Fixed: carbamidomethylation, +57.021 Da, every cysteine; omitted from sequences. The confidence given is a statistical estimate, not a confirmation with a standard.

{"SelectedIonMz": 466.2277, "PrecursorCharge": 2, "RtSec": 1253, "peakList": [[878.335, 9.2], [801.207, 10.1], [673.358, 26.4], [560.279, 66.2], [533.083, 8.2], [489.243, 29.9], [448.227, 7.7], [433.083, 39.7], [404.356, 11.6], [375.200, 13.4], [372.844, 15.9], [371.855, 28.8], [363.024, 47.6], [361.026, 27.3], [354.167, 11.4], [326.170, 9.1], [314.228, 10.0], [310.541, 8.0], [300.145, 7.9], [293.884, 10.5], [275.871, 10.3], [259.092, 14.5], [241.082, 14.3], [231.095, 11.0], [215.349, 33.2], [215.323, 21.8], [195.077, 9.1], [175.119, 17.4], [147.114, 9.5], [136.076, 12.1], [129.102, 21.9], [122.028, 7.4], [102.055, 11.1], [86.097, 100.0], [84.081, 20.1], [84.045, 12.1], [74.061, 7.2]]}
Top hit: EEIANAER
Estimated confidence: near certain
Could also be: none
Modified residues: none | Formula: C37H62N12O16 | Calculated mass: 930.4407 Da | Precursor mass error: +0.2 ppm | Cleavages seen: 5 of 7 | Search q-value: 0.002 | Source protein: Eukaryotic translation initiation factor 3 subunit A (RPG1, P38249) | Position in protein: 836-843 | Order not fixed by the main ion series: A6-E7
Interpreted peaks: [(175.119, "y1"), (375.200, "y3"), (489.243, "y4"), (560.279, "y5"), (673.358, "y6"), (259.092, "b2"), (241.082, "b2-H2O"), (354.167, "b3-H2O"), (102.055, "a1"), (231.095, "a2"), (84.045, "immonium E-H2O"), (86.097, "immonium L/I")]

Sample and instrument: Origin (species): Saccharomyces cerevisiae. Sample details: strain: VBD2070; material: meiotic cells; genotype: ndt80 deletion, Exo1-TAP, inducible CDC5; treatment: CDC5 induction; time: 8 h 15 min in meiosis (1 h 15 min after CDC5 induction); medium: sporulation medium; extract: Exo1-TAP pull-down, excised gel band. Cleavage enzyme: trypsin. For these measurements the instrument was Q Exactive HF-X and fragmentation was done by HCD.